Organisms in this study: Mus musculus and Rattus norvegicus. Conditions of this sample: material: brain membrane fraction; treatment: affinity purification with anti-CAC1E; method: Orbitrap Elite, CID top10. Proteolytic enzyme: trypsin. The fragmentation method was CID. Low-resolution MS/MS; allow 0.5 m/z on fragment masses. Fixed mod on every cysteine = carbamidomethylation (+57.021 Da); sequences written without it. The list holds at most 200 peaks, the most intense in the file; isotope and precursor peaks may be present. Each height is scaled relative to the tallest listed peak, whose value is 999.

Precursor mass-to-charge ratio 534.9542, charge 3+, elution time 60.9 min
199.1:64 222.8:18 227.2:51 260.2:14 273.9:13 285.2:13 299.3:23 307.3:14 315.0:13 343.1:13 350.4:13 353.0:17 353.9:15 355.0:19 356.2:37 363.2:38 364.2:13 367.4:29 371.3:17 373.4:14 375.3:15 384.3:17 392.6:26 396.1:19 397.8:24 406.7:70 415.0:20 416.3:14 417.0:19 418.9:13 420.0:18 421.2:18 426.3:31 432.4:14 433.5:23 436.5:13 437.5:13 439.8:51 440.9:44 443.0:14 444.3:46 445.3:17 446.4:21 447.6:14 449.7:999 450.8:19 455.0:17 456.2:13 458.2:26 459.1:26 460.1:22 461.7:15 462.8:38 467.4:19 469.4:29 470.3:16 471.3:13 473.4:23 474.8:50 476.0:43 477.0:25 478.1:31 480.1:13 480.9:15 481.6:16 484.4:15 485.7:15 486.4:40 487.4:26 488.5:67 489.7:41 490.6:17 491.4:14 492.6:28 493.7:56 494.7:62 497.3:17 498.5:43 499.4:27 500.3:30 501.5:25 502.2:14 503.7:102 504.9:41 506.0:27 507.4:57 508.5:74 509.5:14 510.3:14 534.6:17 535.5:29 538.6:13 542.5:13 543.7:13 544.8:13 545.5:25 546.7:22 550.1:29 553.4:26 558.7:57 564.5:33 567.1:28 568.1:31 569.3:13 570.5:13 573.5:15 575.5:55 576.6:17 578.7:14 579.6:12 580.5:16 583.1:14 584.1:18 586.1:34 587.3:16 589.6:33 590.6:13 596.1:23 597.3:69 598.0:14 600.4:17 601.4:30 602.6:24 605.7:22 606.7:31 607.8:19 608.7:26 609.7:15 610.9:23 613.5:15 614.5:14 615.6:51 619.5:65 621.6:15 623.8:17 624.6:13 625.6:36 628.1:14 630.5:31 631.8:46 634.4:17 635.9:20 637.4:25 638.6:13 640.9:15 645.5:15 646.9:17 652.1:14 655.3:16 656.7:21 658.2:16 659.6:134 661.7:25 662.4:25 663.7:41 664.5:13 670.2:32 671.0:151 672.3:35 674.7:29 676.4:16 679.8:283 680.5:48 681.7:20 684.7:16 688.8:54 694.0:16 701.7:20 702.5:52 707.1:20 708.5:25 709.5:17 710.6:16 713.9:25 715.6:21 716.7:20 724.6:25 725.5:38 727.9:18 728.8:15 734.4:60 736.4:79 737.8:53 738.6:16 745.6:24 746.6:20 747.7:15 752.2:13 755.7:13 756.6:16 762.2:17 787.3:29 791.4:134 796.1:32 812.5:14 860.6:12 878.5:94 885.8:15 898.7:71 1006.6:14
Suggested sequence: ILELQQSGDMDILK (confident, 99%)
Modified residues: none
Molecular formula: C69H119N17O24S
Calculated mass: 1601.8335 Da
Explained intensity: 14%
Bonds covered: 7 of 13
Explained peaks: 227.2 -> b2, 469.4 -> b4, 503.7 -> y9²⁺, 597.3 -> b5, 619.5 -> y5, 679.8 -> y12-H2O²⁺, 725.5 -> b6, 734.4 -> y6, 791.4 -> y7, 878.5 -> y8